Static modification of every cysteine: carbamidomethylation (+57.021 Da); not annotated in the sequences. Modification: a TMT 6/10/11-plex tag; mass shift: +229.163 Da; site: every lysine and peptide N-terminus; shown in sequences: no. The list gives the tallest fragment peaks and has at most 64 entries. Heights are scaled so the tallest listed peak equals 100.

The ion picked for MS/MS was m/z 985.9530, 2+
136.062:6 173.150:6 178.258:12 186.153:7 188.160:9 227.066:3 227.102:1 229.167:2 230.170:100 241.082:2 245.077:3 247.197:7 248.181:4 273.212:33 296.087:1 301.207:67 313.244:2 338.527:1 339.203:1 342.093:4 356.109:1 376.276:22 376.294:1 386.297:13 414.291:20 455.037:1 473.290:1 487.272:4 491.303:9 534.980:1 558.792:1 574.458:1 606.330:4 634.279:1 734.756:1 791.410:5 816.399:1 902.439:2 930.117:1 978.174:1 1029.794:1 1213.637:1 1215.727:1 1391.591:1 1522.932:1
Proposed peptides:
- ALPS(+79.97)EDEEGQDDK (99%)
PTMs: phosphorylation on S4; Calculated monoisotopic mass: 1969.8923 Da; Bonds covered: 6 of 12; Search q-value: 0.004; Protein: Nesprin-1 (SYNE1, Q8NF91); Location: 8302-8314; Measured neutral mass: 1969.891 Da; Order not fixed by the main ion series: P3-E8, G9-Q10
Fragment matches: 376.28 [y1]; 491.30 [y2]; 606.33 [y3]; 791.41 [y5]; 301.21 [b1]; 414.29 [b2]; 473.29 [y2-H2O]; 902.44 [y6-H2O]; 273.21 [a1]; 386.30 [a2]; 227.07 [internal ED-H2O]; 245.08 [internal ED]; 230.17 [cleaved tag]

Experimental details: Derived from Homo sapiens. Recorded for this sample: strain: SGBS; material: preadipocyte cells; extract: TiO2-enriched phosphopeptides; multiplexed conditions: control and GPR146 knockdown, 3 replicates each. The peptides result from digestion with trypsin. MS/MS on Orbitrap Fusion Lumos, fragmentation by HCD.